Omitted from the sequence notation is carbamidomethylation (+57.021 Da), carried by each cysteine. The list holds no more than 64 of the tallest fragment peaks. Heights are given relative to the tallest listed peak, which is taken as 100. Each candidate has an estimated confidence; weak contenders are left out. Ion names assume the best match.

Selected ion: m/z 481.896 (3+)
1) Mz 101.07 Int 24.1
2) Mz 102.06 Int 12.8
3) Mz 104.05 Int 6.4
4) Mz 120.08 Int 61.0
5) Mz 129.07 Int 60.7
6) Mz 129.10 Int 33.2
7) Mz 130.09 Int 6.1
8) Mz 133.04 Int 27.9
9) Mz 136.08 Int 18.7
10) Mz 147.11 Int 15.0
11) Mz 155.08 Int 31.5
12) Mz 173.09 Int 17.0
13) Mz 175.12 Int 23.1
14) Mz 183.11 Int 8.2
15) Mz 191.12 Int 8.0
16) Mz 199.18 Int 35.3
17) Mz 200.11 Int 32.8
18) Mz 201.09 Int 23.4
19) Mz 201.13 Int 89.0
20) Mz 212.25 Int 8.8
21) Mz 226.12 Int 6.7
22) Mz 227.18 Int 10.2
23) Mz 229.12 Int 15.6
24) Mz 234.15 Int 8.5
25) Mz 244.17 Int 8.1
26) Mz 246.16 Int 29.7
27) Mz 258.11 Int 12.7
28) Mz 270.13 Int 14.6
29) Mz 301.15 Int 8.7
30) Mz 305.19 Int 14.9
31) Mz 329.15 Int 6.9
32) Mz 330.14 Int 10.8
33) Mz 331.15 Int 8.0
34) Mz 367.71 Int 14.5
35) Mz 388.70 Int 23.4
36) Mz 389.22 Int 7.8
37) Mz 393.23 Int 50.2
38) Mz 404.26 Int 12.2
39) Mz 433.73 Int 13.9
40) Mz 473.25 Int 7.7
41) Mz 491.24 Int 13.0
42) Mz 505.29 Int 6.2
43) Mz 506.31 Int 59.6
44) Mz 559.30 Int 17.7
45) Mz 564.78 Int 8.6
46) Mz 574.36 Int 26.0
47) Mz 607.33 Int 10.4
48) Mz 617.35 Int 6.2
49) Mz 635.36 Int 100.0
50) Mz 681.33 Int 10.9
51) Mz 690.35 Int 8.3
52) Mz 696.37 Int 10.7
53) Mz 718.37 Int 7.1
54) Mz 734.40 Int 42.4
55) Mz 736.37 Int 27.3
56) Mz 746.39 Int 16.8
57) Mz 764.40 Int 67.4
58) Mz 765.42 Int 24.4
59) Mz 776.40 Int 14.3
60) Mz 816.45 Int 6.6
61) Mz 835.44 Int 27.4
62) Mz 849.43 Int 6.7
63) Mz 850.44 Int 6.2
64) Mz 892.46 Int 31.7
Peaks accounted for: 101.07 Imm-Q, 102.06 a1, 120.08 Imm-F, 129.10 y1-H2O, 130.09 y1-NH3, 147.11 y1, 234.15 y2, 433.73 y8++, 491.24 y9++, 564.78 y10++, 681.33 y6, 849.43 y8-NH3
Sequence: EWFDGKDFQGSK
How sure: strong, 85%
Mods: none
Molecular formula: C66H90N16O21
Calculated mass: 1442.6466 Da
Intensity explained: 15%
Bonds covered: 6 of 11
From protein: RNA-binding protein EWS (EWSR1, Q01844)
Observed mass: 1442.666 Da
Termini: one end was not made by the enzyme

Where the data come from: The sample was obtained from Homo sapiens. Sample conditions: strain: HK-2; material: cells. Digested with trypsin. Setup: Q Exactive, HCD.